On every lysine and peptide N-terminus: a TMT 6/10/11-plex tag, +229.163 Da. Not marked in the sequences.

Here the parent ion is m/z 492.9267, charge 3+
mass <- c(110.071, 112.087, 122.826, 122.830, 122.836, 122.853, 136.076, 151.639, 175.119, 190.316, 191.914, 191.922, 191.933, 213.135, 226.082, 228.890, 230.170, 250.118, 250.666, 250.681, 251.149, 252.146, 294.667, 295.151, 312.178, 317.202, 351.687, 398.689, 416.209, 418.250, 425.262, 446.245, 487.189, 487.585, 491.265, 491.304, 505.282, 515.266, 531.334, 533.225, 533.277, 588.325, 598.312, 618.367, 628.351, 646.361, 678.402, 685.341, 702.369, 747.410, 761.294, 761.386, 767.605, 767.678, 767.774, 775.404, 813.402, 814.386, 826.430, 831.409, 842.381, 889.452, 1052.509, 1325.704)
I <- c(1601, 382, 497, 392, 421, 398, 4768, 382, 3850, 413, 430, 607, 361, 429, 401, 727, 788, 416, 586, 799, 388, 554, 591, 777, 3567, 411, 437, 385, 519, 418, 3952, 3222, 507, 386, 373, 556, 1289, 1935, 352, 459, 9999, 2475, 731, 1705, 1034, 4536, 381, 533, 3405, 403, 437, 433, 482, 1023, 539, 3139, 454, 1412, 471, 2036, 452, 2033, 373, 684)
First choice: SESLENYLHR
Certainty: 99%
Next best: none in contention
Mods: only the fixed ones
Elemental formula: C61[13C]4H102N17[15N]O21
Precursor mass error: +0.8 ppm
Intensity explained: 80%
From protein: Ribonuclease Y (rny, A0A2A5L6W0)
Location: 438-447
Fragment annotation: 175.119 -> y1 | 312.178 -> y2 | 425.262 -> y3 | 213.135 -> y3++ | 588.325 -> y4 | 294.667 -> y4++ | 702.369 -> y5 | 351.687 -> y5++ | 831.409 -> y6 | 416.209 -> y6++ | 317.202 -> b1 | 446.245 -> b2 | 533.277 -> b3 | 646.361 -> b4 | 775.404 -> b5 | 889.452 -> b6 | 1052.509 -> b7 | 295.151 -> y2-NH3 | 685.341 -> y5-NH3 | 813.402 -> y6-H2O | 814.386 -> y6-NH3 | 515.266 -> b3-H2O | 628.351 -> b4-H2O | 418.250 -> a2 | 505.282 -> a3 | 618.367 -> a4 | 747.410 -> a5 | 251.149 -> int LH | 110.071 -> imm(H) | 112.087 -> imm(R-NH3) | 136.076 -> imm(Y) | 230.170 -> whole tag

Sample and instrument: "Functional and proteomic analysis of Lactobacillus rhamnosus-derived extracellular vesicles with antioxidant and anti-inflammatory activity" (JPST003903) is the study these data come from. Sample source (organism): Lacticaseibacillus rhamnosus. The protease here was trypsin. Peptide fragmentation: HCD.